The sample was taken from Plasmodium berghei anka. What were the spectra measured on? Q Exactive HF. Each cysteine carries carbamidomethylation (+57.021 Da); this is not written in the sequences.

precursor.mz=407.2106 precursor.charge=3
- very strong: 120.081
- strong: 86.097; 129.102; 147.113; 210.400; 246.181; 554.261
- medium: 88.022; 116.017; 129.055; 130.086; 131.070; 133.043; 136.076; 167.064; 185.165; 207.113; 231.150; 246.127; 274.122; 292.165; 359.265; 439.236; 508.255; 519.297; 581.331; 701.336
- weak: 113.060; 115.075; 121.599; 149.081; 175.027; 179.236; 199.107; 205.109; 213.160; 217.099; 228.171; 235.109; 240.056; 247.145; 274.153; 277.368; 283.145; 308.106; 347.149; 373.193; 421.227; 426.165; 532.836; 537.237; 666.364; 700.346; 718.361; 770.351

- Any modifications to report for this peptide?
  None.

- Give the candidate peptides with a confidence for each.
  1) KYFDFCIVK (prob. 0.99)

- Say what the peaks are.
  86.097 imm(L/I); 120.081 imm(F); 129.102 y1-H2O; 130.086 y1-NH3; 133.043 imm(C(cam)); 136.076 imm(Y); 147.113 y1; 185.165 int. IV-CO; 213.160 int. IV; 228.171 y2-H2O; 246.127 int. CI-CO; 246.181 y2; 274.122 int. CI; 274.153 b2-H2O; 292.165 b2; 308.106 int. FC; 359.265 y3; 373.193 int. CIV; 421.227 b3-H2O; 426.165 int. YFD; 439.236 b3; 519.297 y4; 537.237 b4-NH3; 554.261 b4; 666.364 y5; 701.336 b5

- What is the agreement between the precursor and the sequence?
  Referenced to the computed m/z of 407.2108, the error is -0.6 ppm.

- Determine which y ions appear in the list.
  y1, y2, y3, y4 and y5.

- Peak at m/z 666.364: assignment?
  At m/z 666.364: y5, corresponding to the last 5 residues (FCIVK), charge 1+.

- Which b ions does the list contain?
  b2, b3, b4 and b5.